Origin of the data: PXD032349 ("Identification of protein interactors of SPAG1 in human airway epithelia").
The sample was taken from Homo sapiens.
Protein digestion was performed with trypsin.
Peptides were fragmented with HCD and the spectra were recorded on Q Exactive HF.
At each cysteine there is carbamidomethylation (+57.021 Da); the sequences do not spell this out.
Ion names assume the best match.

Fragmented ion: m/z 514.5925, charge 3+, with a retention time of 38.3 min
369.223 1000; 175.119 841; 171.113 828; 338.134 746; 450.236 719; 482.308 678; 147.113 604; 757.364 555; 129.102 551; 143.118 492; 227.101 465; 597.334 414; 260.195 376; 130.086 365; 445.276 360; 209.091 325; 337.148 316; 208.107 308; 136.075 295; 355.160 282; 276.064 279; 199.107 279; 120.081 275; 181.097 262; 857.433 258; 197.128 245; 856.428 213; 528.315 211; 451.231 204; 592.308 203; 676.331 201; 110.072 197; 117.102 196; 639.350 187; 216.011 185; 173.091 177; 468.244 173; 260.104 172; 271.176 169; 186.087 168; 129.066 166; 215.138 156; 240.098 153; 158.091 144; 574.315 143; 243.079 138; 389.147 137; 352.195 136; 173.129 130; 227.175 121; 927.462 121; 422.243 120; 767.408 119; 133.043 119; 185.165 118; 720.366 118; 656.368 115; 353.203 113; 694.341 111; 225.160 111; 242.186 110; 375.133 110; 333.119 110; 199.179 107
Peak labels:
147.113 → y1
260.195 → y2
445.276 → y4
592.308 → y5
720.366 → y6
355.160 → b3
468.244 → b4
694.341 → b6
129.102 → y1-H2O
130.086 → y1-NH3
242.186 → y2-H2O
528.315 → y5-CH4SO
656.368 → y6-CH4SO
208.107 → b2-H2O
209.091 → b2-NH3
337.148 → b3-H2O
338.134 → b3-NH3
450.236 → b4-H2O
676.331 → b6-H2O
333.119 → internal QM(ox)G
Top candidate: QPELPEQQM(ox)GQLK
Reliability: 99%
Modified residues: oxidation on M9 | Elemental formula: C65H108N18O23S | Monoisotopic mass: 1540.7555 Da | Mass error: +0.1 ppm | Backbone bonds with an ion: 8 of 12 | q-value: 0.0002 | Protein match: Involucrin (IVL, P07476) | Taxon: Homo sapiens | Measured neutral mass: 1540.756 Da